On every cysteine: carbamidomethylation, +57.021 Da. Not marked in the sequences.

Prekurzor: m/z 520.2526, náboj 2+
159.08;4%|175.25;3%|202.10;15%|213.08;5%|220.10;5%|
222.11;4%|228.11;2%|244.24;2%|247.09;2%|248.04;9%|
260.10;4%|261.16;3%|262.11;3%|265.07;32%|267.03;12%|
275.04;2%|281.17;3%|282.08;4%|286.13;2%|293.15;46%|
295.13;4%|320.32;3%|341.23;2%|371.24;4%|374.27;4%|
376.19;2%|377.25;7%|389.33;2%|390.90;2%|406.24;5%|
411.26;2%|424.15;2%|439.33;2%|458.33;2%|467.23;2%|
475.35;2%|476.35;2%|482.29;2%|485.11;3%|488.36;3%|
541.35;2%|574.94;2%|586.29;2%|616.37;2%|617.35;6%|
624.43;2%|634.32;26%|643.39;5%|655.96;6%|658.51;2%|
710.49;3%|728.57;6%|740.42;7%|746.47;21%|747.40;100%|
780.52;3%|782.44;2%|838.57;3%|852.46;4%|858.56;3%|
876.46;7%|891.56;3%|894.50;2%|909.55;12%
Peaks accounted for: 377.25 y3, 634.32 y5, 747.40 y6, 374.27 y6^2, 293.15 b2, 406.24 b3, 488.36 y4-NH3, 616.37 y5-H2O, 617.35 y5-NH3, 746.47 b6-H2O, 265.07 a2
Likeliest peptide: YELEQTEK
Match probability: 0.99
Runners-up: none
Formula: C45H70N10O18 | Theoretical neutral mass: 1038.4870 Da | Intensity explained: 56% | Backbone bonds with an ion: 3 of 7 | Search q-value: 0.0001 | From protein: Hypothetical_protein_conserved (CGC20_32510, A0A3S5H7I1) | Measured neutral mass: 1038.491 Da | Order not shown by the fragments: Y1-E2, E4-Q5, T6-K8

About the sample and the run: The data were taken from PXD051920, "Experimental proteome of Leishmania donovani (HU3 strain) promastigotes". This one is from Leishmania donovani. Deep proteome profiling of Leishmania donovani HU3 promastigotes used for proteogenomic re-annotation of the genome, including new protein-coding genes, N-terminal extensions and post-translational modifications. A single cultured sample was digested by different procedures (S-Trap or in-gel, trypsin or chymotrypsin) and analysed by LC-MS/MS; there are no experimental groups. Sample details: strain: HU3; material: promastigote cells; time: mid-logarithmic growth phase; medium: RPMI with 10% fetal bovine serum and hemin. Digestion enzyme: trypsin. Analysis was carried out on LTQ Orbitrap Velos. Fragment tolerance: 0.5 m/z.